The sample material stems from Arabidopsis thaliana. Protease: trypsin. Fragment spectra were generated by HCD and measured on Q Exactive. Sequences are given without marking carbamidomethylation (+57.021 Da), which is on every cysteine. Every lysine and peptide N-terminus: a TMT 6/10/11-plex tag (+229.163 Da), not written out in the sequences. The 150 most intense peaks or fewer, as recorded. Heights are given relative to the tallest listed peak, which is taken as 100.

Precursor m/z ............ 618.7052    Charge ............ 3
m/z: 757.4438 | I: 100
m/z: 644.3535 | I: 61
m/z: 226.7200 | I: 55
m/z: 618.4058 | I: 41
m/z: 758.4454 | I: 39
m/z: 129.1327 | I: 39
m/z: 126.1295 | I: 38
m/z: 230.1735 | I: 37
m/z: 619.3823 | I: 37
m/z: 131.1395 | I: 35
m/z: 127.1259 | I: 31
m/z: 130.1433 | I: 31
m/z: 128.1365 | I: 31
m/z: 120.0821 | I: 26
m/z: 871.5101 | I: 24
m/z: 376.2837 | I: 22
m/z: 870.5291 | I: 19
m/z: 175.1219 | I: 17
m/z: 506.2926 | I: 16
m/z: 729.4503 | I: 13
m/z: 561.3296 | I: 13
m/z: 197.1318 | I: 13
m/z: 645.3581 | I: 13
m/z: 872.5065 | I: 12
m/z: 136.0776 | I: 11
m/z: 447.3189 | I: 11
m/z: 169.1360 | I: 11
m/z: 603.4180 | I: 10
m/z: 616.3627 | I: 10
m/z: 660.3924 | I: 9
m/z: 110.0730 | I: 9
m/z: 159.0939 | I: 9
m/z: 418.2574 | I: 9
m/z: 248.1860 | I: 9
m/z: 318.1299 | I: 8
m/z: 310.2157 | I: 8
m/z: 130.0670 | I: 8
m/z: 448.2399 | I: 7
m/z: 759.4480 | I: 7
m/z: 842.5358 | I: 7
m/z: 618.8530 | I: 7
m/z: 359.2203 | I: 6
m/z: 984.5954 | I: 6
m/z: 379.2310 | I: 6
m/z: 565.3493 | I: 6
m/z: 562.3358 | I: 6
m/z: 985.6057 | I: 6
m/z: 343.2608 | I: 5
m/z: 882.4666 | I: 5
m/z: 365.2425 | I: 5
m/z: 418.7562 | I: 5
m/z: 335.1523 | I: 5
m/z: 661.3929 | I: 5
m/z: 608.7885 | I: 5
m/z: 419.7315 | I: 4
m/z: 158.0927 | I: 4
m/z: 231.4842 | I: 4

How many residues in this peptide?
Residues: 14.

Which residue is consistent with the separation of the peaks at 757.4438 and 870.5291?
The match is leucine or isoleucine (L/I): gap 113.0853, residue mass 113.0841.

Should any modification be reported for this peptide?
No modifications to list.

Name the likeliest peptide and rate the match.
TSPELLLNPVLICR
Confidence in the match: 0.99

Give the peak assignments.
[(126.1295, "tag reporter"), (127.1259, "tag reporter"), (128.1365, "tag reporter"), (129.1327, "tag reporter"), (130.1433, "tag reporter"), (131.1395, "tag reporter"), (158.0927, "y1-NH3"), (169.1360, "int PV-CO"), (175.1219, "y1"), (197.1318, "int PV"), (230.1735, "cleaved tag"), (310.2157, "int PVL"), (318.1299, "y2-NH3"), (335.1523, "y2"), (379.2310, "y6^2"), (418.2574, "b2"), (448.2399, "y3"), (561.3296, "y4"), (562.3358, "y4 iso1"), (616.3627, "a4"), (644.3535, "b4"), (645.3581, "b4 iso1"), (660.3924, "y5"), (661.3929, "y5 iso1"), (729.4503, "a5"), (757.4438, "b5"), (758.4454, "b5 iso1"), (759.4480, "b5 iso2"), (842.5358, "a6"), (870.5291, "b6"), (871.5101, "y7"), (872.5065, "y7 iso1"), (984.5954, "y8"), (985.6057, "y8 iso1")]